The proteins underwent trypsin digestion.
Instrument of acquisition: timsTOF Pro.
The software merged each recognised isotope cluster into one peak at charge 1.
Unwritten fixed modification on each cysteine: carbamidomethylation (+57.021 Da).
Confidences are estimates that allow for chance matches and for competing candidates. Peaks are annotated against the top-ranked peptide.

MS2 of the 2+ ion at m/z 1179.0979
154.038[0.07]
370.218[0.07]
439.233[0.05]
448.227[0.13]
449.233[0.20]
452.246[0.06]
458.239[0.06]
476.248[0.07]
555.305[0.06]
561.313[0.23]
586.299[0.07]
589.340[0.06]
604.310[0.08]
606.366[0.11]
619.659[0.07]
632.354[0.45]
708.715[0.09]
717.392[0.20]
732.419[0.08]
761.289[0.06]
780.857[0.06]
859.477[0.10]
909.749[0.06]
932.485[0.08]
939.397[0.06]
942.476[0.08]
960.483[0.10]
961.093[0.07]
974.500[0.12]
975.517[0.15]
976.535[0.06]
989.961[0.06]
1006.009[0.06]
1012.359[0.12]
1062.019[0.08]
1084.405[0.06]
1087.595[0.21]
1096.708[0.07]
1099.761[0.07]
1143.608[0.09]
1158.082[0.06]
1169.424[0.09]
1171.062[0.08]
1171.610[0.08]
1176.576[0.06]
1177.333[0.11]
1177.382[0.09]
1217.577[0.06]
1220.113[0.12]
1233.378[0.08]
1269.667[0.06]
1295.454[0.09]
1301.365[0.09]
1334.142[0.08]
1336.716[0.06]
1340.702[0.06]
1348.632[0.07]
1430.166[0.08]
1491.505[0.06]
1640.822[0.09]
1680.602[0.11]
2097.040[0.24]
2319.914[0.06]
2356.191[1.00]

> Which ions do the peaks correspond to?
448.23	y3
561.31	y4
632.35	y5
859.48	y7
974.50	y8
1087.60	y9
1640.82	y13
2097.04	y17
476.25	b4
589.34	b5
717.39	b6
960.48	b8
932.49	y15-H2O^2
458.24	b4-H2O
942.48	b8-H2O

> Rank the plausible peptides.
1. FISQLQNEFYLDQVALSWR (confidence 0.99)

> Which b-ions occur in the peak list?
b4, b5, b6 and b8.

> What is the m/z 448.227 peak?
The peak at m/z 448.227 is assigned to y3, which represents the last 3 residues (SWR), charge 1+.

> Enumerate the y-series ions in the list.
y3, y4, y5, y7, y8, y9, y13 and y17.

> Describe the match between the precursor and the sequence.
Computed m/z 1179.0999, giving -1.7 ppm error.